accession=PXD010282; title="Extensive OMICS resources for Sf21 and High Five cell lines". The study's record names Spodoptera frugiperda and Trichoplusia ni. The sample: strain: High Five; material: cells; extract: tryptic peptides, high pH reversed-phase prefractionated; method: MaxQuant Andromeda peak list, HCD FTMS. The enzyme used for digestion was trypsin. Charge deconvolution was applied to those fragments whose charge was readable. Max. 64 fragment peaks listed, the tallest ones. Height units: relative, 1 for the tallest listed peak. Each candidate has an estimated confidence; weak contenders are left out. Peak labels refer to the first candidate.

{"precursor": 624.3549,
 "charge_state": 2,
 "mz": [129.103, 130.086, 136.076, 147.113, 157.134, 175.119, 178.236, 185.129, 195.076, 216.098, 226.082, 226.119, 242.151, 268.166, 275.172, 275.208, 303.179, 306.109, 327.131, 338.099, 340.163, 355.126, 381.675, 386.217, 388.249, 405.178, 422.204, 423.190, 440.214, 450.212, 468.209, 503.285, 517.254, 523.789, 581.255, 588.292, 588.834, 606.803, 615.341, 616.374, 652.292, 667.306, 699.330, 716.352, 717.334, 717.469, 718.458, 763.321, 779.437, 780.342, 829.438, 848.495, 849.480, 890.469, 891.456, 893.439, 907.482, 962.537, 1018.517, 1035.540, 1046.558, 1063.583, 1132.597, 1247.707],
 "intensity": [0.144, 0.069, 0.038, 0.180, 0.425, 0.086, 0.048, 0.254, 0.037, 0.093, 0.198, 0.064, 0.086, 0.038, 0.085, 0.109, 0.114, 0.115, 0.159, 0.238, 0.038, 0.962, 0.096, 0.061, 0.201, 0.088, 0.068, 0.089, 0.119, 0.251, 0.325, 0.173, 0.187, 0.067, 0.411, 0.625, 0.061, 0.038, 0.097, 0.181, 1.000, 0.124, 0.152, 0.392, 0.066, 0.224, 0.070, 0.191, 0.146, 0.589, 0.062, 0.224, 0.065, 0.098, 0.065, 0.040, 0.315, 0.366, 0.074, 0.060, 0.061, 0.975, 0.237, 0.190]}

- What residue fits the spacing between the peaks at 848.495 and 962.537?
  Difference 114.042, in line with asparagine (N) (residue mass 114.043).

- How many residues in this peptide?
  Length: 11 residues.

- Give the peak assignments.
  147.113 is y1 +K, 275.208 is y2 +K, 848.495 is y7, 962.537 is y8 +N, 1063.583 is y9 +T, 588.834 is y10++ +L, 185.129 is b2 +AL, 129.103 is y1-H2O, 130.086 is y1-NH3, 1046.558 is y9-NH3, 268.166 is b3-H2O, 157.134 is a2, 1247.707 is precursor

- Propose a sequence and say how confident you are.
  ALTNMTEVLKK
Conf.: 0.99

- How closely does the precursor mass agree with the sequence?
  Error in ppm: -0.2 (calculated m/z 624.3550).